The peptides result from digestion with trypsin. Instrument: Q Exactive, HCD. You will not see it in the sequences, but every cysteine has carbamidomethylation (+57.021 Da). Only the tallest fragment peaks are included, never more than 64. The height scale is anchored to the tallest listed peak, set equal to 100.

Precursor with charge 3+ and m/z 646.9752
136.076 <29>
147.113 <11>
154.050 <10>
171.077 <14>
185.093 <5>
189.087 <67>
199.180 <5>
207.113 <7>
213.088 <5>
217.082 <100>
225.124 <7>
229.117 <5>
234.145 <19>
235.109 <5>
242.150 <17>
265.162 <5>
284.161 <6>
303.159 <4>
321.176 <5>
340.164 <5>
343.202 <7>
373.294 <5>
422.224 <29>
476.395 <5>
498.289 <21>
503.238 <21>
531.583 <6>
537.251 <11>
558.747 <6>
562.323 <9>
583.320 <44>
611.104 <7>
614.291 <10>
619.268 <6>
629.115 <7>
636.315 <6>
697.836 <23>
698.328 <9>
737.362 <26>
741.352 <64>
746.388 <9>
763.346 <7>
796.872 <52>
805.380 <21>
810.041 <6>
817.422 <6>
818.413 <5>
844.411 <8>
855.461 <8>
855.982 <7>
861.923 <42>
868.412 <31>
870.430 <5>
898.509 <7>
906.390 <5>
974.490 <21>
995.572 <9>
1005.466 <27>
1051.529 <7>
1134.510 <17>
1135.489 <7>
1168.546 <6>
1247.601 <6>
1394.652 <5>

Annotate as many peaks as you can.
217.082,b2
189.087,a2
741.352,y13^2+
796.872,y14-NH3^2+
861.923,y15^2+
868.412,y8
422.224,y4
1005.466,y9
737.362,y7
697.836,y12^2+
805.380,y14^2+
503.238,y9^2+
234.145,y2
1134.510,y10
242.150,int LQ
147.113,y1
537.251,y5
207.113,int SF-CO
636.315,y6
1247.601,y11
558.747,y10-H2O^2+
235.109,int SF
1394.652,y12
321.176,y3

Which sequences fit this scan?
SELQSFLEHMTVDTSSK
Confidence: 99%